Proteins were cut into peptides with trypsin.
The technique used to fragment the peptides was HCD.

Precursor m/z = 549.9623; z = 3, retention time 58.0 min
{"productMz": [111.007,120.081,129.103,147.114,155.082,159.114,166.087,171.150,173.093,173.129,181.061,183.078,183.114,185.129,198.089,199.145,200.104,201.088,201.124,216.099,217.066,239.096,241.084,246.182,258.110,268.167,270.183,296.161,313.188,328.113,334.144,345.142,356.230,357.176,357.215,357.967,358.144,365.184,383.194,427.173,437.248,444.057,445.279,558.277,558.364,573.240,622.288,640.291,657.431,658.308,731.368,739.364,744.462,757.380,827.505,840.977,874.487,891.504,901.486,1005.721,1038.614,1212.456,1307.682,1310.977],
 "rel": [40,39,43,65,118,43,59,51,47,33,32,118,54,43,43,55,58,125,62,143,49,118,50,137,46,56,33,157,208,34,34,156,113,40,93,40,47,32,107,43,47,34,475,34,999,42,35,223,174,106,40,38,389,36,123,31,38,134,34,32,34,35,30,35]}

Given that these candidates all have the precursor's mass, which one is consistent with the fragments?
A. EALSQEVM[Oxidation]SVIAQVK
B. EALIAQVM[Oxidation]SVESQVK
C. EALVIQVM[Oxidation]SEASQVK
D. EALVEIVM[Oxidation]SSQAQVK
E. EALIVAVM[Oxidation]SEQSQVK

A
Per candidate, the matched b and y ions number 10 for A, 3 for B, 3 for C, 5 for D and 3 for E.

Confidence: near certain
Peak assignments: 129.103 -> y1-H2O, 147.114 -> y1, 173.093 -> a2, 173.129 -> internal LS-CO, 183.078 -> b2-H2O, 183.114 -> internal LS-H2O, 185.129 -> internal AL, 198.089 -> internal SQ-H2O, 200.104 -> internal AQ, 201.088 -> b2, 201.124 -> internal LS, 216.099 -> internal SQ, 246.182 -> y2, 258.110 -> internal QE, 296.161 -> b3-H2O, 313.188 -> internal IAQ, 334.144 -> internal VM[Oxidation]S, 345.142 -> internal SQE, 356.230 -> y3-H2O, 357.176 -> internal QEV, 357.215 -> y3-NH3, 383.194 -> b4-H2O, 437.248 -> y8-H2O^2+, 445.279 -> y4, 558.364 -> y5, 640.291 -> b6-H2O, 657.431 -> y6, 658.308 -> b6, 739.364 -> b7-H2O, 744.462 -> y7, 757.380 -> b7, 827.505 -> y8-CH4SO, 891.504 -> y8